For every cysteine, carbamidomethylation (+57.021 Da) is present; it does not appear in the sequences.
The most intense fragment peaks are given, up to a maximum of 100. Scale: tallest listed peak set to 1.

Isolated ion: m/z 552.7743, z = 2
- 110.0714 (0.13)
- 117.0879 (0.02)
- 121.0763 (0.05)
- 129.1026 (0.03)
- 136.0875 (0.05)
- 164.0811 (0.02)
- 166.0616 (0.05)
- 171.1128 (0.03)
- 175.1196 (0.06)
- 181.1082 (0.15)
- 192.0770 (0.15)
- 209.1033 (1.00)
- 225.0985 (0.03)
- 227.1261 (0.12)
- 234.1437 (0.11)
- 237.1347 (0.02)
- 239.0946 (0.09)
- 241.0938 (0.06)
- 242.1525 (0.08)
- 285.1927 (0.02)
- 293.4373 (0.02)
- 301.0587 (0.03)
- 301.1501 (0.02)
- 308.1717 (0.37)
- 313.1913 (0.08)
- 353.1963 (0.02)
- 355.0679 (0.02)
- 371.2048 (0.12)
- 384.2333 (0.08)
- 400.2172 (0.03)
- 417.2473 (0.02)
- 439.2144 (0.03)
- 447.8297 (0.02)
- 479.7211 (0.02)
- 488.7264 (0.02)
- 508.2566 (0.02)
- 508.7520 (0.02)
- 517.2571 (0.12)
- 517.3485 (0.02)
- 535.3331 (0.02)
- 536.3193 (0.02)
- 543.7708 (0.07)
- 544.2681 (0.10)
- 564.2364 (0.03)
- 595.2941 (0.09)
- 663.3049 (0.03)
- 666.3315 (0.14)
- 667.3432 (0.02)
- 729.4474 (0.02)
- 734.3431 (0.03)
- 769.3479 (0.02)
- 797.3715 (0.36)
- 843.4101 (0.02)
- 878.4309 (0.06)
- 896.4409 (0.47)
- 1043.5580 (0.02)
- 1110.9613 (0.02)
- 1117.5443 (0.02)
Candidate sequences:
* AHVMASHHSK: confident, 99%
Molecular formula: C46H73N17O13S
Precursor error: +4.2 ppm
Bonds covered: 9 of 9
Protein: Melanophilin (MLPH, Q9BV36)
Organism: Homo sapiens
Measured neutral mass: 1103.534 Da
Peaks accounted for:
234.14	y2
371.20	y3
508.26	y4
595.29	y5
666.33	y6
797.37	y7
896.44	y8
517.26	y9++
209.10	b2
308.17	b3
439.21	b4
734.34	b7
479.72	b9++
129.10	y1-H2O
353.20	y3-H2O
878.43	y8-H2O
181.11	a2
543.77	precursor-H2O++
544.27	precursor-NH3++
225.10	int(SH)
237.13	int(HV)
110.07	Imm-H

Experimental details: Sample species: Homo sapiens. Conditions of this sample: material: prostate tissue, FFPE radical prostatectomy; extract: whole cell protein extract, FASP digest; method: super-SILAC spike-in, SAX fractionation, Q Exactive. Proteolytic enzyme: trypsin. Fragmentation | HCD.